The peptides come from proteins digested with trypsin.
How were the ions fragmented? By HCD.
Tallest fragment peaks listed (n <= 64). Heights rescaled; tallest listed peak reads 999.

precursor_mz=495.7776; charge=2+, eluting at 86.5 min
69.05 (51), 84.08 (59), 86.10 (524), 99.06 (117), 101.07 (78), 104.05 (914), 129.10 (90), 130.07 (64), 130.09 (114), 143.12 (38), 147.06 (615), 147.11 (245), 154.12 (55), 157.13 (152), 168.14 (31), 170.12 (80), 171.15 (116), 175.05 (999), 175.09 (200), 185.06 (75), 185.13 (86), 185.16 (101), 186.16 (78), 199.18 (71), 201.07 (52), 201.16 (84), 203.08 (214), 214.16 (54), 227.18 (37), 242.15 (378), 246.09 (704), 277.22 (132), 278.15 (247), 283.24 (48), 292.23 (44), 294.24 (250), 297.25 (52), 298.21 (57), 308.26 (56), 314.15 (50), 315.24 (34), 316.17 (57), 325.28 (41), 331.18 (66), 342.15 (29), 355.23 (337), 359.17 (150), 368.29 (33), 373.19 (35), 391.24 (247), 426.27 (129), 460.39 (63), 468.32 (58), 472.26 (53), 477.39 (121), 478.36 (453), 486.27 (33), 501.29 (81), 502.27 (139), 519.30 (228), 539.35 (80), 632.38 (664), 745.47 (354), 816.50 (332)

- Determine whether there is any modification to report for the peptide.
  Yes - carbamylation on the N-terminus.

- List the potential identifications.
  1. [Carbamyl]-MAILQIMK: 99%

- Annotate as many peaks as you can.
  147.11: y1, 278.15: y2, 391.24: y3, 519.30: y4, 632.38: y5, 745.47: y6, 816.50: y7, 175.05: b1, 246.09: b2, 359.17: b3, 472.26: b4, 129.10: y1-H2O, 130.09: y1-NH3, 501.29: y4-H2O, 502.27: y4-NH3, 147.06: a1, 331.18: a3, 157.13: int. AI-CO, 185.13: int. AI, 199.18: int. IL-CO, 214.16: int. LQ-CO, 227.18: int. IL, 242.15: int. LQ, 298.21: int. AIL, 355.23: int. ILQ, 373.19: int. QIM, 426.27: int. AILQ, 468.32: int. ILQI, 486.27: int. LQIM, 84.08: K-NH3 immonium, 86.10: L/I immonium, 101.07: Q immonium, 104.05: M immonium

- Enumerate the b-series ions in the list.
  b1, b2, b3 and b4.

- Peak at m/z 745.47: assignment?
  m/z 745.47 corresponds to y6, i.e. the last 6 residues (ILQIMK), charge 1+.

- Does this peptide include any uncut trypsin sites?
  Zero missed sites.

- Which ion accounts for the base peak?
  That's b1 at m/z 175.05, in other words the first residue (M), charge 1+.